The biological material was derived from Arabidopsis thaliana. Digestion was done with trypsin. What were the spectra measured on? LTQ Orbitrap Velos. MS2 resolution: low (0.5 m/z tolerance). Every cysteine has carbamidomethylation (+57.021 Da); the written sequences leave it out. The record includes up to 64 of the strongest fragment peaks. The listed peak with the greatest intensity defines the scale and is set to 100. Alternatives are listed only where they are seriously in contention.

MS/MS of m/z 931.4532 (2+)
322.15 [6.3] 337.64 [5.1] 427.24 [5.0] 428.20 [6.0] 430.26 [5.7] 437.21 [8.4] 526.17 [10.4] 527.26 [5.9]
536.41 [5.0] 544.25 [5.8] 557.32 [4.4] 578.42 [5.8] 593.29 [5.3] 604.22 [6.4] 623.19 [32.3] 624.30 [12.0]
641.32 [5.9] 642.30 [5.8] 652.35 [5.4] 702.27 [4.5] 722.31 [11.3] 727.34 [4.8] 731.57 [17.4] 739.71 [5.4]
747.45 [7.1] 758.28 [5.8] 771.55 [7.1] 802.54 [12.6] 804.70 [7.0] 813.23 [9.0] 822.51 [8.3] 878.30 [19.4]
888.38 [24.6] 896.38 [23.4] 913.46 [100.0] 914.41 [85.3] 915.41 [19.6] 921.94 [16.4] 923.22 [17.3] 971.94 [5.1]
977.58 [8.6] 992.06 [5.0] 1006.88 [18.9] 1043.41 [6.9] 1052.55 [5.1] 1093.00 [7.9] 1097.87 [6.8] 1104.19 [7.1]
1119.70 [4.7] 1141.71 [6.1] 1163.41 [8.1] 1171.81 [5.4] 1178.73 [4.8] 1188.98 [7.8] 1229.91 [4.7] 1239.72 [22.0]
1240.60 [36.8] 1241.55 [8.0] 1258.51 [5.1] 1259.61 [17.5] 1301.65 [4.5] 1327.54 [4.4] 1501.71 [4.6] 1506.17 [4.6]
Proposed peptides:
  [Formyl]-GILDVCDEPLVSVDFR, 0.40
Precursor neutral mass: 1860.892 Da
Annotated peaks:
ion	m/z
y2	322.15
y3	437.21
y4	536.41
y5	623.19
y6	722.31
b4	427.24
b5	526.17
b11	1239.72
y9-H2O	1043.41
p-NH3²⁺	923.22
y5 isotope	624.30